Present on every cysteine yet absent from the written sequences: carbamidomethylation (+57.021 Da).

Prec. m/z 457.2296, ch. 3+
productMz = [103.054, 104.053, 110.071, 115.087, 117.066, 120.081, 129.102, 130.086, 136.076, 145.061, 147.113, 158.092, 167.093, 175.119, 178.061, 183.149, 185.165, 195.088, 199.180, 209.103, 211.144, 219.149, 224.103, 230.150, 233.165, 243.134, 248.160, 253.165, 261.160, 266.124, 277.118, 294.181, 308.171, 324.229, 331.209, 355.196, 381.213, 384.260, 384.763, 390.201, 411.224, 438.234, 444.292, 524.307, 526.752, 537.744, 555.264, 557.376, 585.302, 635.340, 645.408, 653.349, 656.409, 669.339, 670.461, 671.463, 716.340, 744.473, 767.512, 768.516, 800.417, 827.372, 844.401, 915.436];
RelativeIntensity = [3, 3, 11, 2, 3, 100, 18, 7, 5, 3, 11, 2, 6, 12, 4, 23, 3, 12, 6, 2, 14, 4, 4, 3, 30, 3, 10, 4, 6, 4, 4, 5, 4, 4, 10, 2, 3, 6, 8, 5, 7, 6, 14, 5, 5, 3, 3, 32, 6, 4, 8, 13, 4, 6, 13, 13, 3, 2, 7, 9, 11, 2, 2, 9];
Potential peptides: {"FLGHAQMFGSFK": "99%"}
PTMs: none
Chemical formula: C65H92N16O15S
Calculated mass: 1368.6649 Da
Bond coverage: 10 of 11
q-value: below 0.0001
Species: Homo sapiens
Measured neutral mass: 1368.667 Da
Order taken from the database: F1-L2
What each peak is:
147.113	y1
294.181	y2
381.213	y3
438.234	y4
585.302	y5
716.340	y6
844.401	y7
915.436	y8
526.752	y9²⁺
555.264	y10²⁺
261.160	b2
129.102	y1-H2O
130.086	y1-NH3
827.372	y7-NH3
233.165	a2
266.124	int GHA
308.171	int LGH
104.053	immonium M
110.071	immonium H
120.081	immonium F

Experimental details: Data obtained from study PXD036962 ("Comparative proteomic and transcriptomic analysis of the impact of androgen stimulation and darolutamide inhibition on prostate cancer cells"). Organism of origin: Homo sapiens. Sample details: strain: VCaP; material: prostate cancer cell line. Proteins were proteolysed with trypsin. Fragmentation by HCD; spectra measured on Q Exactive Plus.